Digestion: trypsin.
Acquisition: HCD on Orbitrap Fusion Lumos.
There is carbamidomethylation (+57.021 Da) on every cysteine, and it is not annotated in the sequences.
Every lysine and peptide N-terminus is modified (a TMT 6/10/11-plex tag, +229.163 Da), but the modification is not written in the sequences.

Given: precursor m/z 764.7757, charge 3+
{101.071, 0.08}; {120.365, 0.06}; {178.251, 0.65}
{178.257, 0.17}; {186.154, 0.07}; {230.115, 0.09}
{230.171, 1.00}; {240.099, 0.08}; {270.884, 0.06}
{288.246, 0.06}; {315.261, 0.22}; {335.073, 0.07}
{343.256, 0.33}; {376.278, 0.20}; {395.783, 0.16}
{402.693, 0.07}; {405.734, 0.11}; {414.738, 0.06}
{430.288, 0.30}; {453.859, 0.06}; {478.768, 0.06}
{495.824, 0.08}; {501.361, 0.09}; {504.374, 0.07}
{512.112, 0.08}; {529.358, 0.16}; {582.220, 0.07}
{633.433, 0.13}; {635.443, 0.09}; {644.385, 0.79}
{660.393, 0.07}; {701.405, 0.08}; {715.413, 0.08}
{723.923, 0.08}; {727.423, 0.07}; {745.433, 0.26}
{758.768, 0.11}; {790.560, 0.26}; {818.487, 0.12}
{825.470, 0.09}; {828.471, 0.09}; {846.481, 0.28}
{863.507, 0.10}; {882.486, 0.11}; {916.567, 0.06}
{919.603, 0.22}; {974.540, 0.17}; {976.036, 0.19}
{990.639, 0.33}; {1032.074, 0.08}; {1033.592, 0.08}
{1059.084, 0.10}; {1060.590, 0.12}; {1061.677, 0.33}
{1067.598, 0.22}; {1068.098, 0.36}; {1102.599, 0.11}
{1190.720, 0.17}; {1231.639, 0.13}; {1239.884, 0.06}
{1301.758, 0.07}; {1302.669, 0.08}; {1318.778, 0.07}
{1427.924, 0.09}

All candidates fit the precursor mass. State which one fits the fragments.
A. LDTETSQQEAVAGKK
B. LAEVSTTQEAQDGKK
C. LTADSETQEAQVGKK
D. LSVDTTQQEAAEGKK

D, i.e. LSVDTTQQEAAEGKK.

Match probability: 0.99
Ion assignments: whole tag = 230.171 | b4 = 644.385 | y6 = 1061.677 | b1 = 343.256 | y5 = 990.639 | b2 = 430.288 | b6 = 846.481 | y3 = 790.560 | b5 = 745.433 | y4 = 919.603 | a1 = 315.261 | y1 = 376.278 | y7 = 1190.720 | b7 = 974.540 | b3 = 529.358 | y3++ = 395.783 | b9 = 1231.639 | a6 = 818.487 | b8 = 1102.599 | y12++ = 882.486 | p-H2O+++ = 758.768 | a3 = 501.361 | b6-H2O = 828.471 | int. TQ = 230.115 | b10 = 1302.669 | y5++ = 495.824 | y9++ = 723.923 | Q immonium = 101.071 | y9-NH3++ = 715.413 | y8 = 1318.778 | b5-H2O = 727.423 | y8-NH3 = 1301.758